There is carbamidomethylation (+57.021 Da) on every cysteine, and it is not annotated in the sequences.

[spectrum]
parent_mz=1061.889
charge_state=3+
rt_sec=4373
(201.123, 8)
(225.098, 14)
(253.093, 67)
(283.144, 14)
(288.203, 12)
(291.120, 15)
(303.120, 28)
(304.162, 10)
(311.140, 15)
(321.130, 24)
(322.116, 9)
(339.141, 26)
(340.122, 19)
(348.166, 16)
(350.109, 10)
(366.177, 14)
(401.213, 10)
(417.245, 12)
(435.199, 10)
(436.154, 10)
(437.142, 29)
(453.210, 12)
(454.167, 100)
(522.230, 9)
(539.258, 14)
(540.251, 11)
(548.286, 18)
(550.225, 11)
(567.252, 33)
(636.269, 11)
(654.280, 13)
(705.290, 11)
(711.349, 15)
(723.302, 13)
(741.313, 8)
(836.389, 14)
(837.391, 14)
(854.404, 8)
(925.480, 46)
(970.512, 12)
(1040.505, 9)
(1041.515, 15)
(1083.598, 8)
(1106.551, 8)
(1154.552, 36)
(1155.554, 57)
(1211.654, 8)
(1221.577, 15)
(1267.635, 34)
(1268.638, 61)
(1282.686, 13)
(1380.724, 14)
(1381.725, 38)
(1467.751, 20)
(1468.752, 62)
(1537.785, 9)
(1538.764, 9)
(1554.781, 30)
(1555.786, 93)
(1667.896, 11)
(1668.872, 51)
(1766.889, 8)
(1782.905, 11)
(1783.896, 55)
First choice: DIGELAHELQDPASLAAAVAQLYEVHVAPR - toss-up
Annotated peaks: 970.512 y8, 1083.598 y9, 1211.654 y10, 1282.686 y11, 1106.551 b10, 1221.577 b11, 201.123 a2

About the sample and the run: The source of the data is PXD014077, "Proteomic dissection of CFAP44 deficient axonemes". The sample is from Leishmania mexicana MHOM/GT/2001/U1103. Sample conditions: strain: MHOM/GT/2001/U1103 Cas9 T7; material: flagellar skeletons (axonemes) of promastigotes; genotype: parental (Cas9 T7); extract: detergent- and salt-insoluble flagellar skeleton fraction. The peptides result from digestion with trypsin. Acquired on Q Exactive with HCD.